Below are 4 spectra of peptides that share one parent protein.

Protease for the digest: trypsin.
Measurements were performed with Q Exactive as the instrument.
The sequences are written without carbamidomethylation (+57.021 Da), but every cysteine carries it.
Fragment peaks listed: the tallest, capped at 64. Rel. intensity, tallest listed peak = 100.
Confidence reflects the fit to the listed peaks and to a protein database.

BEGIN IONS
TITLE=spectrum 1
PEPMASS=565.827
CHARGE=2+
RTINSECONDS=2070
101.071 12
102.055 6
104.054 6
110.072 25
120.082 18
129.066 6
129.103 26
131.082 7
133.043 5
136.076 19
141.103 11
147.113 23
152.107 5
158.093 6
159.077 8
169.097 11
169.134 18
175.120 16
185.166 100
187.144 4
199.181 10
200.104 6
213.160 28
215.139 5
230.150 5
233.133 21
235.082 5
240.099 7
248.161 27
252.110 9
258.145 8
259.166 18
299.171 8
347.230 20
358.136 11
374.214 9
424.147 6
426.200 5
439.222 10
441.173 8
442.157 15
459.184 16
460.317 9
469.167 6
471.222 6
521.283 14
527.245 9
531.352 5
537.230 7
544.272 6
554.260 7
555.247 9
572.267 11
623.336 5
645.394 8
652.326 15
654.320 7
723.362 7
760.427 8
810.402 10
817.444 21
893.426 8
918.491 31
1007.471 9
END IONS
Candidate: VLTGDNALVTK, secure, 99%
Peak annotations:
147.113 → y(1)
248.161 → y(2)
347.230 → y(3)
460.317 → y(4)
531.352 → y(5)
645.394 → y(6)
760.427 → y(7)
817.444 → y(8)
918.491 → y(9)
213.160 → b(2)
129.103 → y(1)-H2O
230.150 → y(2)-H2O
185.166 → a(2)
299.171 → internal NAL
358.136 → internal GDNA
Likely interfering peptide: M[+15.9949]IINHNM[+15.9949]SAMFAQR (3+), giving y(1) 175.120, b(3) 374.214, y(4) 521.283, y(5) 652.326, y(6) 723.362

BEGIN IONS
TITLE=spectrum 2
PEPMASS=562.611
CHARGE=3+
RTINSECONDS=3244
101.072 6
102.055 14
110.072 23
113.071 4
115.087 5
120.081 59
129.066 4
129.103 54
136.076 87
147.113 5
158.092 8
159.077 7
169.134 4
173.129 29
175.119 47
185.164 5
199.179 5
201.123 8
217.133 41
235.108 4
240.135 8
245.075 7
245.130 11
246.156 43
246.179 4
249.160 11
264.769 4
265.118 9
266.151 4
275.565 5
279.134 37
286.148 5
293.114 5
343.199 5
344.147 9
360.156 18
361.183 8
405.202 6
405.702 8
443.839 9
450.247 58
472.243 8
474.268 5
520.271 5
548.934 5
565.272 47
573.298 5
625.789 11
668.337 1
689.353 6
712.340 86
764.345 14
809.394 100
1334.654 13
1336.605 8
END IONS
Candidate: YEKVDEIPFDFQR, secure, 99%
Peak annotations:
175.119 → y(1)
450.247 → y(3)
565.272 → y(4)
712.340 → y(5)
809.394 → y(6)
405.202 → y(6)(2+)
293.114 → b(2)
520.271 → b(4)
764.345 → b(6)
158.092 → y(1)-NH3
286.148 → y(2)-NH3
265.118 → a(2)
217.133 → internal PF-CO
245.075 → internal DE
245.130 → internal PF
343.199 → internal KVD
344.147 → internal VDE
360.156 → internal PFD
472.243 → internal EKVD
101.072 → immonium Q
102.055 → immonium E
120.081 → immonium F
136.076 → immonium Y

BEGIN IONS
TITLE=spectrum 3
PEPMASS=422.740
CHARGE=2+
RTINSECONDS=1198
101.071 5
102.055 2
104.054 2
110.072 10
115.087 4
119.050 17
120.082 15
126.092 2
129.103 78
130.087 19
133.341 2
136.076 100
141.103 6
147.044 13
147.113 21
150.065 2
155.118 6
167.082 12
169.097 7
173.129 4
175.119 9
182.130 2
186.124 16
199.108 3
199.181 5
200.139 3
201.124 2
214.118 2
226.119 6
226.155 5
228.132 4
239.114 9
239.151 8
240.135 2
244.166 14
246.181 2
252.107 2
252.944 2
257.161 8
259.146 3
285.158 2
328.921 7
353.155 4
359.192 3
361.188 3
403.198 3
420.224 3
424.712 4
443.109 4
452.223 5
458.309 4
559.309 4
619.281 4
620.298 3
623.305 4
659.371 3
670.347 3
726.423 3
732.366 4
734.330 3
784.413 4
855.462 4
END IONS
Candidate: THNVFVK, probable, 95%
Peak annotations:
147.113 → y(1)
246.181 → y(2)
239.114 → b(2)
353.155 → b(3)
452.223 → b(4)
129.103 → y(1)-H2O
130.087 → y(1)-NH3
110.072 → immonium H
120.082 → immonium F

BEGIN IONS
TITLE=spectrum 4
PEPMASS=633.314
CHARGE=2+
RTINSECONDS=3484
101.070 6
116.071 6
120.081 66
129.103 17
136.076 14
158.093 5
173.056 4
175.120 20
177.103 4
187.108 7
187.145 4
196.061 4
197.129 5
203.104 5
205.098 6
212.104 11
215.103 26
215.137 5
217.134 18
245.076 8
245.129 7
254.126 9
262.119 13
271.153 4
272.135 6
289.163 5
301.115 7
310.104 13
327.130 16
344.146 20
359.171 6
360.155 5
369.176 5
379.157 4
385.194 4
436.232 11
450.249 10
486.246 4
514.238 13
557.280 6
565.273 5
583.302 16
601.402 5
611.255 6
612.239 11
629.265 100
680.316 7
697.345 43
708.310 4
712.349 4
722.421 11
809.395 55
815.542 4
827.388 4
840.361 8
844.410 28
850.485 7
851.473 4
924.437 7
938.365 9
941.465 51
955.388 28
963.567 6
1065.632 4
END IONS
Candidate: VDEIPFDFQR, secure, 99%
Peak annotations:
175.120 → y(1)
450.249 → y(3)
565.273 → y(4)
712.349 → y(5)
809.395 → y(6)
215.103 → b(2)
344.146 → b(3)
158.093 → y(1)-NH3
187.108 → a(2)
360.155 → internal PFD
101.070 → immonium Q
120.081 → immonium F
Likely interfering peptide: NRNEDPNDPFNFFNR (3+), giving b(2) 271.153, y(2) 289.163, b(3) 385.194, y(3) 436.232, b(4) 514.238, y(4) 583.302, b(5) 629.265, y(5) 697.345, b(7) 840.361, y(6) 844.410, y(7) 941.465, b(8) 955.388

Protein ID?
Magnesium-importing ATPase (mgtA, A0A0B7GW35, Treponema phagedenis).

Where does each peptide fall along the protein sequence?
YEKVDEIPFDFQR (244-256), VDEIPFDFQR (247-256), VLTGDNALVTK (374-384), THNVFVK (417-423).

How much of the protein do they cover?
The covered part amounts to 31 of 719 residues (4%).